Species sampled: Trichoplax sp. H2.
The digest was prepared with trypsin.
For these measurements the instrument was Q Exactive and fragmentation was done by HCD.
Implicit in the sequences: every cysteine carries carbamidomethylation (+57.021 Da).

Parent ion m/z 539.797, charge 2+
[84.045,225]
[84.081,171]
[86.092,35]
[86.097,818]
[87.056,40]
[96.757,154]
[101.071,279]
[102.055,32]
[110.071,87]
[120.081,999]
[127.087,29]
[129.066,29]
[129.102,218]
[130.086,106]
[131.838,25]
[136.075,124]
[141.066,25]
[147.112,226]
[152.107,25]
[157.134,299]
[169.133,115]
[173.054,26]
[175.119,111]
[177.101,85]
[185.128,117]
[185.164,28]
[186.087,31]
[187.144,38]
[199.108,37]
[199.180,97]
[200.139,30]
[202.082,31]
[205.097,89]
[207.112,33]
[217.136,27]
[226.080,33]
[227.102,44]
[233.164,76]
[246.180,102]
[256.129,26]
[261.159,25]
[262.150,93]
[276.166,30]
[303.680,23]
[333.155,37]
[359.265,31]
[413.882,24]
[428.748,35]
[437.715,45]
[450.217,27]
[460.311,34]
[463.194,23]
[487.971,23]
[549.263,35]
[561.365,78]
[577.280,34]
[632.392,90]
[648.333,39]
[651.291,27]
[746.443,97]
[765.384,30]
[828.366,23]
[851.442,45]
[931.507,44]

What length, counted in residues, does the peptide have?
A total of 10 residues.

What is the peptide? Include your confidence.
FGQNATTIVK
Probability correct: 99%

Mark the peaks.
120.081 imm(F); 86.097 imm(L/I); 101.071 imm(Q); 147.112 y(1); 84.045 imm(Q-17); 129.102 y(1)-18; 84.081 imm(K-17); 130.086 y(1)-17; 246.180 y(2); 746.443 y(7); 632.392 y(6); 205.097 b(2); 177.101 a(2); 561.365 y(5); 931.507 y(9); 87.056 imm(N); 333.155 b(3); 428.748 y(8)-18^2; 460.311 y(4); 359.265 y(3); 186.087 int GQ